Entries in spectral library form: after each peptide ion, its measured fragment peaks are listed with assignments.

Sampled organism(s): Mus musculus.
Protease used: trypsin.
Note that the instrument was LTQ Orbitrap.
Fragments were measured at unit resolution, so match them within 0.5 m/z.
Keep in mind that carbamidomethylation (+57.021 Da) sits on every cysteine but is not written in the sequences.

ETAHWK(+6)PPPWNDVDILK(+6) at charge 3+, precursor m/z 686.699
278.26	35	?
279.33	15	?
373.26	35	?
374.26	16	?
391.32	38	?
393.20	14	?
421.13	20	b(4)-H2O
444.19	35	?
445.30	21	?
468.12	40	?
490.31	19	?
557.18	16	?
586.27	57	?
593.72	21	?
601.72	17	y(10)^2+
607.22	24	b(5)-H2O
610.06	49	y(15)^3+ or b(10)-H2O^2+
643.52	40	?
649.40	27	?
650.35	100	y(11)^2+
655.12	17	?
656.34	18	?
664.46	18	?
665.34	15	?
668.08	78	?
669.06	43	?
670.80	15	?
672.61	21	?
674.15	55	?
674.85	62	?
677.07	74	?
678.08	15	?
717.25	45	y(12)^2+
723.21	14	?
724.33	42	?
741.28	22	?
809.39	24	?
810.32	45	y(13)^2+
813.30	17	?
822.55	19	y(7)
831.26	86	?
831.87	23	?
840.23	27	?
870.26	27	?
878.32	13	?
880.46	15	?
887.89	51	?
889.59	32	?
890.51	36	?
897.07	15	b(15)^2+
909.28	28	?
921.24	15	?
927.48	19	?
941.37	22	?
944.35	18	?
953.33	21	b(8) or b(16)^2+
963.36	23	?
980.40	27	?
997.38	15	?
998.29	16	?
1076.33	21	?
1093.01	40	?
1093.72	19	?
1105.54	20	y(9)
Confidence in the match: 99%

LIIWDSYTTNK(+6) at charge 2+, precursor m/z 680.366
227.17	15	b(2)
340.22	7	b(3)
412.58	9	?
442.19	12	?
469.37	13	y(4)
480.18	8	?
498.17	11	?
513.22	8	?
526.30	15	b(4)
558.45	9	?
567.22	48	y(9)^2+
572.90	11	?
580.02	36	?
608.41	7	?
615.35	8	?
631.75	13	?
636.21	12	?
637.49	10	?
639.52	8	?
641.27	13	b(5)
643.59	54	?
644.84	7	?
646.06	25	?
647.97	14	?
649.30	29	?
650.24	7	?
653.01	10	?
654.10	22	?
655.53	16	?
656.66	13	?
657.61	31	?
658.95	14	?
661.70	74	?
662.50	47	?
663.65	11	?
664.50	14	?
665.51	18	?
666.63	45	?
667.65	12	?
670.29	100	?
671.11	100	precursor-H2O^2+
671.89	7	?
715.47	13	?
719.30	21	y(6)
731.36	20	?
735.38	11	?
763.41	8	?
828.38	8	?
830.49	9	?
831.46	9	?
833.38	15	?
834.28	30	y(7)
869.81	9	?
891.39	9	b(7)
913.46	12	?
946.51	8	?
992.32	10	?
1018.48	11	?
1019.70	33	?
1020.59	56	y(8)
1097.41	13	?
1131.46	9	?
1132.53	34	?
1133.57	60	y(9)
Confidence in the match: 99%